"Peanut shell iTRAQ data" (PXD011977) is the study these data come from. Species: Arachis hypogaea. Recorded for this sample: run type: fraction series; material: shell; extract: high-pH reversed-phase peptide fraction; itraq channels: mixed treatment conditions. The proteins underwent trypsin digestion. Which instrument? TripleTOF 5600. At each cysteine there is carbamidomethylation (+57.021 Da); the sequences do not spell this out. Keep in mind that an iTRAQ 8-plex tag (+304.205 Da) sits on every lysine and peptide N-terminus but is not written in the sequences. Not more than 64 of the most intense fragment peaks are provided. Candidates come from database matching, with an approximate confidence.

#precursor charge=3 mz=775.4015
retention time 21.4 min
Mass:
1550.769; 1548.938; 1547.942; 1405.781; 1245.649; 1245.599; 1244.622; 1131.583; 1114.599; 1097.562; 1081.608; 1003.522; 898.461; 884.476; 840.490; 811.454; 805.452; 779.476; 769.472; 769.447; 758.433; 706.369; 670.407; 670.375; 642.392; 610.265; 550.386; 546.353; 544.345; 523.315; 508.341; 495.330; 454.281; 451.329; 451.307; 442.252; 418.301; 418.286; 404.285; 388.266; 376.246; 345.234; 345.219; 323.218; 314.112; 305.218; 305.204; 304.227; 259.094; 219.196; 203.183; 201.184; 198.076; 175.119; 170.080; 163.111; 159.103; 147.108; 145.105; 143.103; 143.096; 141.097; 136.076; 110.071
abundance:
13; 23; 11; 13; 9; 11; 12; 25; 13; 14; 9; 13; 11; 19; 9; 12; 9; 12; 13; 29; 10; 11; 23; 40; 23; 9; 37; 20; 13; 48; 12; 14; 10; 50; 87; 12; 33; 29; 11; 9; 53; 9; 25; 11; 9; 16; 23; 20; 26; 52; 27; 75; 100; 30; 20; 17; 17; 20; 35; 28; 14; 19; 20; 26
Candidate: AFFVN[Deamidated]SGSEAN[Deamidated]DTQVK
Estimated confidence: 50%
Alternative assignments: AFFVN[Deamidated]SGSEANDTQVK as its M+1 isotope (confidence 30%); none of these (confidence 20%)
Deamidation and a 13C precursor both add about 1 Da.
Observed mass: 2323.183 Da
Fragment ions (top candidate): 451.307 = y1 +K, 550.386 = y2 +V, 779.476 = y4 +TQ, 376.246 = b1 +A, 523.315 = b2 +F, 670.375 = b3 +F, 769.447 = b4 +V, 884.476 = b5 +N[Deamidated], 1244.622 = b9, 1097.562 = b8-H2O, 642.392 = a3